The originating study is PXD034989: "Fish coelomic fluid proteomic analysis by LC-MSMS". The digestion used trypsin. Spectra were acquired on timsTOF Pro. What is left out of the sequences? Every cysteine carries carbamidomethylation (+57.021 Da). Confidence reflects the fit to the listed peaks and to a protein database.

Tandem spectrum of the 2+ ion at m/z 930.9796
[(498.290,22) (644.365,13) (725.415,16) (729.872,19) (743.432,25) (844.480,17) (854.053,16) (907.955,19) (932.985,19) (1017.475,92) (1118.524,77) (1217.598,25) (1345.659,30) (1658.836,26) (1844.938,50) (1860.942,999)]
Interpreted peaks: 1017.475 y(8); 1118.524 y(9); 1217.598 y(10); 1345.659 y(11); 729.872 y(12)^2; 1658.836 y(14); 644.365 b(6); 743.432 b(7); 844.480 b(8); 498.290 b(5)-H2O; 725.415 b(7)-H2O; 1860.942 precursor
Best match: TTLSIQVTPEVDCNRK (confidence 90%)
Chemical formula: C77H133N23O28S | Mass error: +1.9 ppm | Intensity explained: 93% | Cleavages seen: 6 of 15 | Neutral mass: 1859.945 Da | Order taken from the database: L3-S4, P9-K16